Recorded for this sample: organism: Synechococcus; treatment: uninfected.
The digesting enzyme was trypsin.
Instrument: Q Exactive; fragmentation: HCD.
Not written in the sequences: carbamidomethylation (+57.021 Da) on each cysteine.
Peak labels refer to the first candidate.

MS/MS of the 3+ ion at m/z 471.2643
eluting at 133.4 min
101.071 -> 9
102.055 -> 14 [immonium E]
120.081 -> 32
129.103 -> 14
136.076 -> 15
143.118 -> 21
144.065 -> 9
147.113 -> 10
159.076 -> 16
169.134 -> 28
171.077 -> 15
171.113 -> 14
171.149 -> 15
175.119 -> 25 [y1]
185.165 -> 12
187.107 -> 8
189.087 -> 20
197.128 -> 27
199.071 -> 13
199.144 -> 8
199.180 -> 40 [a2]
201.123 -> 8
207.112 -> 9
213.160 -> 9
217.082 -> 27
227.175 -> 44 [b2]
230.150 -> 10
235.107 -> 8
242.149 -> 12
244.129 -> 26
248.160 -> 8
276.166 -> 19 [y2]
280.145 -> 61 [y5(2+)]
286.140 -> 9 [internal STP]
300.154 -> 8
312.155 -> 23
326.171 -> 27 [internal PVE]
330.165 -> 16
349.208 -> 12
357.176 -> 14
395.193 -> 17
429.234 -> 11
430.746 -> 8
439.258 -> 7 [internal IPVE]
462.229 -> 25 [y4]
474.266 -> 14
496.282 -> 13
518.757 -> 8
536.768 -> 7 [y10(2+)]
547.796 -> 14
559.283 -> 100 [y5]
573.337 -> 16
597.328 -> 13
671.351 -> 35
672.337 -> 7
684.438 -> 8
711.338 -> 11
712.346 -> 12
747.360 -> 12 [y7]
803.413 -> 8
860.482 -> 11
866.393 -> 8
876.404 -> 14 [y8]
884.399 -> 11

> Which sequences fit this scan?
LLIPVESTPGETR
How sure: 99%

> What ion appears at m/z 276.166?
Ion: y2. m/z: 276.166. Corresponds to the last 2 residues (TR), charge 1+.